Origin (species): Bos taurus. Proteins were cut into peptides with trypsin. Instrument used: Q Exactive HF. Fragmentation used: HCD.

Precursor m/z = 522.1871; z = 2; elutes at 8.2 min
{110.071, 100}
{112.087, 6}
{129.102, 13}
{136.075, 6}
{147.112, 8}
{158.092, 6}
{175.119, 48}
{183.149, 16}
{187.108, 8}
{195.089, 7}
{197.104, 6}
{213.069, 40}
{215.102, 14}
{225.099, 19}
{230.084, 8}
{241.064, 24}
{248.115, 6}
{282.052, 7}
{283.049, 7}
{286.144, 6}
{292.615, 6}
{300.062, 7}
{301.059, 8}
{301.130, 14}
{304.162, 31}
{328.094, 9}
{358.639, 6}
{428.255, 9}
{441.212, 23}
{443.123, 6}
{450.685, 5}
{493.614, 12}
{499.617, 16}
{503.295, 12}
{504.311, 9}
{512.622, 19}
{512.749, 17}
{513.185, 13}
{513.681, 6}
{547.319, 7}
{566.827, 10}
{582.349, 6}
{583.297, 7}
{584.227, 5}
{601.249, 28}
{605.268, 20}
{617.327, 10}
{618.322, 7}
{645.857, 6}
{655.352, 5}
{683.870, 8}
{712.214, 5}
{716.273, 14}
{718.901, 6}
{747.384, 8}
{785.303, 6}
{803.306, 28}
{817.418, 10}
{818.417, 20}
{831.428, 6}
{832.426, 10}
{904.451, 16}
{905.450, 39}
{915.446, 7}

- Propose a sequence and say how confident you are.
  - C[Pyro-carbamidomethyl]PSDC[Carbamidomethyl]HER	0.90

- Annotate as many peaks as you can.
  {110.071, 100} immonium H
{112.087, 6} immonium R-NH3
{129.102, 13} none
{136.075, 6} none
{147.112, 8} none
{158.092, 6} y1-NH3
{175.119, 48} y1
{183.149, 16} none
{187.108, 8} none
{195.089, 7} none
{197.104, 6} none
{213.069, 40} a2
{215.102, 14} none
{225.099, 19} none
{230.084, 8} none
{241.064, 24} b2
{248.115, 6} none
{282.052, 7} none
{283.049, 7} none
{286.144, 6} none
{292.615, 6} y4-NH3 2+
{300.062, 7} none
{301.059, 8} none
{301.130, 14} y4 2+
{304.162, 31} y2
{328.094, 9} b3
{358.639, 6} y5 2+
{428.255, 9} none
{441.212, 23} y3
{443.123, 6} b4
{450.685, 5} y7 2+
{493.614, 12} none
{499.617, 16} none
{503.295, 12} none
{504.311, 9} none
{512.622, 19} none
{512.749, 17} none
{513.185, 13} prec-H2O 2+
{513.681, 6} prec-NH3 2+
{547.319, 7} none
{566.827, 10} none
{582.349, 6} none
{583.297, 7} none
{584.227, 5} y4-NH3
{601.249, 28} y4
{605.268, 20} none
{617.327, 10} none
{618.322, 7} none
{645.857, 6} none
{655.352, 5} none
{683.870, 8} none
{712.214, 5} none
{716.273, 14} y5
{718.901, 6} none
{747.384, 8} none
{785.303, 6} y6-H2O
{803.306, 28} y6
{817.418, 10} none
{818.417, 20} none
{831.428, 6} none
{832.426, 10} none
{904.451, 16} none
{905.450, 39} none
{915.446, 7} none

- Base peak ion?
  m/z 110.071 is due to immonium H, that is, the immonium ion of histidine.

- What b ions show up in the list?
  b2, b3 and b4.